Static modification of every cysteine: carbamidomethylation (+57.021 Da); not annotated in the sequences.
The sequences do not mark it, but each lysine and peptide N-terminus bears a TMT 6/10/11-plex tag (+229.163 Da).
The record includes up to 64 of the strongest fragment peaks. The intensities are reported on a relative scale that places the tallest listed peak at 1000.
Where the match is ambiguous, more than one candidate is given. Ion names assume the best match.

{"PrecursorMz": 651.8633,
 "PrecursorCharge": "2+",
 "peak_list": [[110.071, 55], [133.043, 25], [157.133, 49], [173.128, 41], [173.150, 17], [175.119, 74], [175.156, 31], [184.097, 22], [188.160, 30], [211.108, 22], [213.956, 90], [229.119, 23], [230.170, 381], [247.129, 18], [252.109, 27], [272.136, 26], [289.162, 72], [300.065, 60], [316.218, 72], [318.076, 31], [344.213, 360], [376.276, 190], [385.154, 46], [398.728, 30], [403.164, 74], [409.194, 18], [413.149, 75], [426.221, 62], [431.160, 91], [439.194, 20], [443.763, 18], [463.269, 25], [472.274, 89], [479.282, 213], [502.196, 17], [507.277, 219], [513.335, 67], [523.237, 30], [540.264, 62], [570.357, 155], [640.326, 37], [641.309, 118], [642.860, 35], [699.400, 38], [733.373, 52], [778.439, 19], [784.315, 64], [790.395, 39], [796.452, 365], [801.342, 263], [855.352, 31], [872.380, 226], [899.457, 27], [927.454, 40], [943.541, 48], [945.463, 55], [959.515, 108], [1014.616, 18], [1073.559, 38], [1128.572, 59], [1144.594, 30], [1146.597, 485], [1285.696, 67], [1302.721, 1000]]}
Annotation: 376.276 (y1 +K) | 513.335 (y2 +H) | 570.357 (y3 +G) | 699.400 (y4 +E) | 796.452 (y5 +P) | 398.728 (y5^2) | 959.515 (y6 +Y) | 344.213 (b1 +N) | 507.277 (b2 +Y) | 733.373 (b4 +PE) | 790.395 (b5 +G) | 927.454 (b6 +H) | 778.439 (y5-H2O) | 316.218 (a1) | 479.282 (a2) | 899.457 (a6) | 642.860 (prec-H2O^2) | 1302.721 (prec) | 110.071 (immonium H) | 230.170 (tag ion)
Proposed sequence: NYPEGHK (prob. 99%)
PTMs: only the fixed ones | Theoretical neutral mass: 1301.7134 Da | Intensity explained: 55% | Species: Homo sapiens | Neutral mass: 1301.712 Da | Order taken from the database: none

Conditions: Sample source (organism): Homo sapiens. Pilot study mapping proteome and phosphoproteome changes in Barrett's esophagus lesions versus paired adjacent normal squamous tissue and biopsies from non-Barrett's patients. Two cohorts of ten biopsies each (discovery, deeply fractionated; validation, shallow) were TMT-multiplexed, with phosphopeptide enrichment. Proteolysis: trypsin. Instrument of acquisition: Q Exactive HF-X. Where isotope peaks gave a fragment's charge, it was converted to its singly charged m/z.